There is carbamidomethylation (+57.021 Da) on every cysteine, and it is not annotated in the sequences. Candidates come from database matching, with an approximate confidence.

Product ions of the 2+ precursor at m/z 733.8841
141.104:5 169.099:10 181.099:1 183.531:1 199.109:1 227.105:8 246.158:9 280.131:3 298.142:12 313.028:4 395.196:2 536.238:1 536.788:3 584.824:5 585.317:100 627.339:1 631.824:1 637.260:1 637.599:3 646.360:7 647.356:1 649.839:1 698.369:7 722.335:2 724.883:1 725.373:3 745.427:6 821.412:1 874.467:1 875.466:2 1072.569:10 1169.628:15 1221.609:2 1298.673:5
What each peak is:
* 585.317 = y11++
* 1169.628 = y11
* 298.142 = b3
* 169.099 = b2
* 1072.569 = y10
* 246.158 = y2
* 227.105 = internal PE
* 698.369 = y13++
* 646.360 = y6
* 745.427 = y7
* 141.104 = a2
* 1298.673 = y12
* 536.788 = y10++
* 280.131 = b3-H2O
* 725.373 = precursor-NH3++
* 1221.609 = b12
* 395.196 = b4
* 722.335 = b7
* 724.883 = precursor-H2O++
* 874.467 = y8
* 821.412 = b8
* 199.109 = internal PT
* 181.099 = internal PT-H2O
* 649.839 = y12++
Sequence: APEPPTQ(+0.98)VGTLEAR
Confidence in the match: 0.99
Molecular formula: C63H103N17O23 | Bond coverage: 8 of 13 | From protein: Transmembrane protein C16orf54 (C16orf54, Q6UWD8) | Position in protein: 107-120 | Species: Homo sapiens | Measured neutral mass: 1465.754 Da | Residues the ladder does not order: P5-T6, G9-E12, A13-R14

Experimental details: Species: Homo sapiens. The proteins had been digested by trypsin. Frag. method: HCD.